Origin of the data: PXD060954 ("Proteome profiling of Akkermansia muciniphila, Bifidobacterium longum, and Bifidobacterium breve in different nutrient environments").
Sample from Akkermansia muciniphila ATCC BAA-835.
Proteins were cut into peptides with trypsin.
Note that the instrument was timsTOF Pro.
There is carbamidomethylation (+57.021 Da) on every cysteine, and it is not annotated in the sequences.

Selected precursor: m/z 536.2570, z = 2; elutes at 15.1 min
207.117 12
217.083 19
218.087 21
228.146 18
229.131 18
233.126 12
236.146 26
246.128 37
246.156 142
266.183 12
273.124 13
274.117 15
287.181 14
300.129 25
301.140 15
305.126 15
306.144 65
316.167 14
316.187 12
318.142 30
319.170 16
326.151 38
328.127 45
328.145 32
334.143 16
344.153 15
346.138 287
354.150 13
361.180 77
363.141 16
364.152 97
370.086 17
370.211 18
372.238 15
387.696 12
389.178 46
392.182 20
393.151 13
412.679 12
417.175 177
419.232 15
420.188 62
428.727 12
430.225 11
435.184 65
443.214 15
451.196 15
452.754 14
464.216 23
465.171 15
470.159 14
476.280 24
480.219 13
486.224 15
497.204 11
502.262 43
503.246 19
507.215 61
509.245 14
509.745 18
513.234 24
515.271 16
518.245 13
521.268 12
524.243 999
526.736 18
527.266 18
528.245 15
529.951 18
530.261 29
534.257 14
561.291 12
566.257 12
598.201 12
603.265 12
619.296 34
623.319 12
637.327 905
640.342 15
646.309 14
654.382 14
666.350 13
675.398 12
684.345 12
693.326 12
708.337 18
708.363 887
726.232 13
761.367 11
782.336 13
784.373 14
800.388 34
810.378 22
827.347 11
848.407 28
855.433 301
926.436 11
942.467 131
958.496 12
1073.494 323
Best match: ESFAIYDAR
P(correct): 99%
Monoisotopic mass: 1070.5033 Da | Mass error: -3.6 ppm | Backbone bonds with an ion: 7 of 8 | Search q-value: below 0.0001 | Taxon: Akkermansia muciniphila | Measured neutral mass: 1070.499 Da | Order not fixed by the main ion series: A8-R9
Fragment matches: b2 217.083; y2-18 228.146; y2-17 229.131; y2 246.156; int(SFA) 306.144; y5^2+ 319.170; y3-17 344.153; b3-18 346.138; y3 361.180; b3 364.152; int(IYD) 392.182; b4-18 417.175; b4 435.184; y4-17 507.215; y4 524.243; b5-18 530.261; y5 637.327; b6-18 693.326; y6 708.363; y7 855.433; y8 942.467